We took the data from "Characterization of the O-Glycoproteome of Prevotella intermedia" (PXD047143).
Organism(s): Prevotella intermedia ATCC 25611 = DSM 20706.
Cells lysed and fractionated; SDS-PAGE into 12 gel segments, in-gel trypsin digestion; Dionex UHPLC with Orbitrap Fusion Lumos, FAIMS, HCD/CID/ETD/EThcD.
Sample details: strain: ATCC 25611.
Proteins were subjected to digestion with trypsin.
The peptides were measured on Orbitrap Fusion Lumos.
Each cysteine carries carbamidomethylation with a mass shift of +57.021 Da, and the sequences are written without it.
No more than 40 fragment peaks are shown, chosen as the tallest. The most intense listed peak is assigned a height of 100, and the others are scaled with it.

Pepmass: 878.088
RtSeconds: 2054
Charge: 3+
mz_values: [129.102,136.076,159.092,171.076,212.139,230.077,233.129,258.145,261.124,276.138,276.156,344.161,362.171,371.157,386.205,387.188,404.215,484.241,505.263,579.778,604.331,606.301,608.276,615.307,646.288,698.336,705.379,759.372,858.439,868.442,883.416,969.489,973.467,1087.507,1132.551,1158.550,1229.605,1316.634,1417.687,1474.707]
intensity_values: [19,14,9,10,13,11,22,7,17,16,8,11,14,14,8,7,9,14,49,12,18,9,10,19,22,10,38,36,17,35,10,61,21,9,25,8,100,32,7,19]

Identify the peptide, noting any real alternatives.
KM[Oxidation]PSGEIVDNAGTSPYTYTVTQEK, probability 99%

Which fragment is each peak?
- y(1)-H2O, 129.102
- imm. Y, 136.076
- b(2)-CH4SO, 212.139
- internal-DN, 230.077
- internal-PY-CO, 233.129
- y(2)-H2O, 258.145
- internal-PY, 261.124
- b(2), 276.138
- y(2), 276.156
- internal-PYT-H2O, 344.161
- internal-PYT, 362.171
- internal-PSGE, 371.157
- y(3)-H2O, 386.205
- y(3)-NH3, 387.188
- y(3), 404.215
- internal-PSGEI, 484.241
- y(4), 505.263
- b(11) 2+, 579.778
- y(5), 604.331
- y(10)-H2O 2+, 606.301
- y(10) 2+, 615.307
- b(6), 646.288
- y(6), 705.379
- b(7), 759.372
- b(8), 858.439
- y(7), 868.442
- y(8), 969.489
- b(9), 973.467
- b(10), 1087.507
- y(9), 1132.551
- b(11), 1158.550
- y(10), 1229.605
- precursor 2+, 1316.634
- y(12), 1417.687
- y(13), 1474.707

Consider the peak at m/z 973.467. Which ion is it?
What appears at m/z 973.467 is b(9), namely the first 9 residues (KMPSGEIVD), charge 1+.

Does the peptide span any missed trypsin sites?
Missed sites: 1, after K1.

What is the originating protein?
Uncharacterized protein (D2S45_03140, A0A424ZAH1), residues 410 to 433; number of other genes with the same peptide: 5.